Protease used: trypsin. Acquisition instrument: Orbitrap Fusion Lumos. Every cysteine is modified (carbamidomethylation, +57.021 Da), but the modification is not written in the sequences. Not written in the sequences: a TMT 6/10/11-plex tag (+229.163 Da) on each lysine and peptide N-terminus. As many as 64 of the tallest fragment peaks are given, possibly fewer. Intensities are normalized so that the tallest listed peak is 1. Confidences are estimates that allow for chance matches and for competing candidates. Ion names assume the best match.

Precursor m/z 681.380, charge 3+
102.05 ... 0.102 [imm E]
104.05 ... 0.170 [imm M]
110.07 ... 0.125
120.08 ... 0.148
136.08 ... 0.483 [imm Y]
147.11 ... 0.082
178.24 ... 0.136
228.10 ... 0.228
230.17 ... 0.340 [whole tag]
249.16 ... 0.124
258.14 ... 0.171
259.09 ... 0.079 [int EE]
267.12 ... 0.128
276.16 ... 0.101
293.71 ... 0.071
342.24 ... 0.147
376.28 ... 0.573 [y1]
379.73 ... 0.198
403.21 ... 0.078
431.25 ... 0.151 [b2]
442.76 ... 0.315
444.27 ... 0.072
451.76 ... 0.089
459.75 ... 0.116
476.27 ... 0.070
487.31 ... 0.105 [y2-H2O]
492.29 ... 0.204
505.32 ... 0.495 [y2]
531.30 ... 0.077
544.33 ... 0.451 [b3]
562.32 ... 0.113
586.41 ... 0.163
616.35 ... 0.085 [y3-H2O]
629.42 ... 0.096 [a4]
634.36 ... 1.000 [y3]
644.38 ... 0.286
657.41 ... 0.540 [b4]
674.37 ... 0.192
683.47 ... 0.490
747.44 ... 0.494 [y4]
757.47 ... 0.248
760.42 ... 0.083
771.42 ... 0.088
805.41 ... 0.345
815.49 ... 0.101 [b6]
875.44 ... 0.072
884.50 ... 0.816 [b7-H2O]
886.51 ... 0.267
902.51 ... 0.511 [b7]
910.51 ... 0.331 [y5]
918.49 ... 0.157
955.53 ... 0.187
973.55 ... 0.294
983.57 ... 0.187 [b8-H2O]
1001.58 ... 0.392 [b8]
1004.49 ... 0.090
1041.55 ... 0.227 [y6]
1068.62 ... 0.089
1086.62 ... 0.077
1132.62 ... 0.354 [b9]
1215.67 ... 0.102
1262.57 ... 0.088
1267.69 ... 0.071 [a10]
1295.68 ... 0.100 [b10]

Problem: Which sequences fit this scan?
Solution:
* SNLITGSVMYIEEK, firm
Probably mixed in: ASTNAMLISAGLPPLK, 3+, precursor 681.41. Ions: y3 = 586.41 | b5 = 674.37 | y4 = 683.47 | b6 = 805.41 | b7 = 918.49